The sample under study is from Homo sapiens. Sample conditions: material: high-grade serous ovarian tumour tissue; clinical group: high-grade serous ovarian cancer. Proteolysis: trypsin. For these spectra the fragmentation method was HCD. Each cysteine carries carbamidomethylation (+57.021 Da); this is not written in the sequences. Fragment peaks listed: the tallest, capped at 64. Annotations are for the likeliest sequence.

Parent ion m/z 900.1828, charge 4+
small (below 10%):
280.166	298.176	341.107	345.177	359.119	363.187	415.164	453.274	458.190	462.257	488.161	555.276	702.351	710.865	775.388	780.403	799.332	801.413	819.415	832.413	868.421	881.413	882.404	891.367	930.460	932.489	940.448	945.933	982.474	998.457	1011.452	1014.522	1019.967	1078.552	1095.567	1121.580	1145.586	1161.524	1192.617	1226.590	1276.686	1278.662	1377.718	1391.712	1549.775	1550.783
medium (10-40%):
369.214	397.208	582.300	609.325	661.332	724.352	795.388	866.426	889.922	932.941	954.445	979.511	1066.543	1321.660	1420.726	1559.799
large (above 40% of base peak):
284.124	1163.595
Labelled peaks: 280.166 internal LPS-H2O; 284.124 internal PAD; 298.176 internal LPS; 341.107 internal END-H2O; 345.177 y3-H2O; 359.119 internal END; 363.187 y3; 369.214 internal PSLA; 397.208 internal PADL; 415.164 internal MPAD; 458.190 internal VEND; 462.257 y4; 488.161 internal ENDE; 555.276 b14^3; 582.300 y11^2; 609.325 y5; 661.332 b11^2; 702.351 b12-NH3^2; 710.865 b12^2; 724.352 y6; 775.388 b13^2; 780.403 y15^2; 795.388 y7; 832.413 b14^2; 866.426 y8; 881.413 b15-NH3^2; 889.922 b15^2; 945.933 b16-NH3^2; 954.445 b16^2; 979.511 y9; 1011.452 b17-NH3^2; 1019.967 b17^2; 1066.543 y10; 1121.580 b9; 1145.586 y11-H2O; 1161.524 b20^2; 1163.595 y11; 1192.617 b10; 1276.686 y12; 1321.660 b11; 1391.712 y13; 1420.726 b12; 1549.775 b13; 1550.783 b13 iso1; 1559.799 y15
Plausible peptides: {"(carb)-PLLEKSHCIAEVENDEMPADLPSLAADFVESK": 0.99}
Mods: carbamylation on the N-terminus
Molecular formula: C155H245N39O55S2
Theoretical neutral mass: 3596.7015 Da
Source protein: Albumin (ALB, P02768)
Location: 306-337
Neutral mass: 3596.702 Da
Order taken from the database: P1-I9, P18-A19, E30-K32